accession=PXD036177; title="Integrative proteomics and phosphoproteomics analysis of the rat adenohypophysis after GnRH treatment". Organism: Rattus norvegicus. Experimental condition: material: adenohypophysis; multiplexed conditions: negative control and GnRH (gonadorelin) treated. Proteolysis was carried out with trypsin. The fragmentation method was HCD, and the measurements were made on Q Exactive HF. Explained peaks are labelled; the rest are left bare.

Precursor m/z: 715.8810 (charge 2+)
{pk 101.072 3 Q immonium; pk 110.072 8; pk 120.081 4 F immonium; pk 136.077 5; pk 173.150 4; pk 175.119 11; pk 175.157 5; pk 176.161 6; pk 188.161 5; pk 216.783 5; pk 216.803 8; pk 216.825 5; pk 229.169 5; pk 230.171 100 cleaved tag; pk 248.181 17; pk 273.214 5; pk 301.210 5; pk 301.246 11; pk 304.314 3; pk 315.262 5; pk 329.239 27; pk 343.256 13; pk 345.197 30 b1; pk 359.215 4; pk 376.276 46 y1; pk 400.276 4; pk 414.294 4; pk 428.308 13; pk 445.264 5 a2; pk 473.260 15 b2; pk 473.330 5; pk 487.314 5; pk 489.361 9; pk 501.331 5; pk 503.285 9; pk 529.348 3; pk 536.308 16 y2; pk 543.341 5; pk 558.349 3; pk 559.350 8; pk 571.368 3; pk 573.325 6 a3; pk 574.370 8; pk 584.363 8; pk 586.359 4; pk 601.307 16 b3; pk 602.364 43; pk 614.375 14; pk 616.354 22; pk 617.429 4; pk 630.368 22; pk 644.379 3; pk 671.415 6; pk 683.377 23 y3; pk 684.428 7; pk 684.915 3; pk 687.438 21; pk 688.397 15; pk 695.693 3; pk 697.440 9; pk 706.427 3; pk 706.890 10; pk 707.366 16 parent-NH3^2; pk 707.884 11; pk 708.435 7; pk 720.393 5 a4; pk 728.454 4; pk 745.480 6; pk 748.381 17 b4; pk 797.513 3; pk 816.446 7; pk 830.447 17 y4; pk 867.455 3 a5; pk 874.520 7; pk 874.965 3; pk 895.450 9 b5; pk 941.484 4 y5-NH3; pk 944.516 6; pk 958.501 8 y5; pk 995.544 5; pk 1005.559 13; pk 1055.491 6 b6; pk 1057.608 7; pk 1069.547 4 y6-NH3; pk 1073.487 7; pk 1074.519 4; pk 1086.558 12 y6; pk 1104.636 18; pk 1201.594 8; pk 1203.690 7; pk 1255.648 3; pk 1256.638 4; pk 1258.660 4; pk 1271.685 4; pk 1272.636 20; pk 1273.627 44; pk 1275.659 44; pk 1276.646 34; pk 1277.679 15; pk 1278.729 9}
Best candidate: [TMT6plex]-DQQFFC[Carbamidomethyl]K[TMT6plex]
Est. probability: 0.99
Molecular formula: C59[13C]8H101N13[15N]2O17S
Precursor error: +3.1 ppm
Matched intensity: 33%
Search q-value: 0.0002
Order not fixed by the main ion series: none